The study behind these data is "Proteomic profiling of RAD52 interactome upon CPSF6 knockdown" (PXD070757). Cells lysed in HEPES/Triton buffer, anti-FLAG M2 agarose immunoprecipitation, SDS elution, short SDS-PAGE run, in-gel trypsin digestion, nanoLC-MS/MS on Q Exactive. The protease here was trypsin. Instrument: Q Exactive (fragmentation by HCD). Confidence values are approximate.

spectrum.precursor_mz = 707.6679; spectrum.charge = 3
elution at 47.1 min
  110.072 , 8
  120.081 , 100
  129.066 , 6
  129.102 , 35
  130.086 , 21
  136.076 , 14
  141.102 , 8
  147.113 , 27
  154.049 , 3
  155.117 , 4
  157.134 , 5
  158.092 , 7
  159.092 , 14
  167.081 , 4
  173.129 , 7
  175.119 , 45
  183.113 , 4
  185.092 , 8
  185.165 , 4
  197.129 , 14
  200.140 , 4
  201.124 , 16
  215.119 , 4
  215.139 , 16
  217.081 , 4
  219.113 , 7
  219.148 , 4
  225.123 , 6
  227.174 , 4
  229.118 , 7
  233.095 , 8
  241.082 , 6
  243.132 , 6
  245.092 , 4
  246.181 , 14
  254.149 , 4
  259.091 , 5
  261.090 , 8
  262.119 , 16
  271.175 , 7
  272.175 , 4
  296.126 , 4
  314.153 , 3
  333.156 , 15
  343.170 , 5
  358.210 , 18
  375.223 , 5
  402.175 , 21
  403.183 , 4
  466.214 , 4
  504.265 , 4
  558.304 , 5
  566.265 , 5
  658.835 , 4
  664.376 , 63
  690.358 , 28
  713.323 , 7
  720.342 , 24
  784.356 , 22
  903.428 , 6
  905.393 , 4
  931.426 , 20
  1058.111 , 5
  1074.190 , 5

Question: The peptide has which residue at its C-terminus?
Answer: That is lysine (K).

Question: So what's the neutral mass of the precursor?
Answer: The neutral mass is 2119.982 Da, from (m/z − 1.00728) × 3.

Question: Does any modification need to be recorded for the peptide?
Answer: No reportable modification.

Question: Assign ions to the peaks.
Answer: [(120.08, "immonium F"), (129.10, "y(1)-H2O+"), (130.09, "y(1)-NH3+"), (147.11, "y(1)+"), (246.18, "y(2)+"), (343.17, "b(3)+"), (375.22, "y(3)+"), (466.21, "b(9)++"), (504.27, "y(4)+"), (566.27, "b(6)-H2O+"), (713.32, "b(7)+"), (720.34, "y(6)+"), (784.36, "b(8)+"), (903.43, "a(9)+"), (931.43, "b(9)+")]

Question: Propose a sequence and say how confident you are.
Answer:
  EGRPSGEAFVELESEEEVK 99%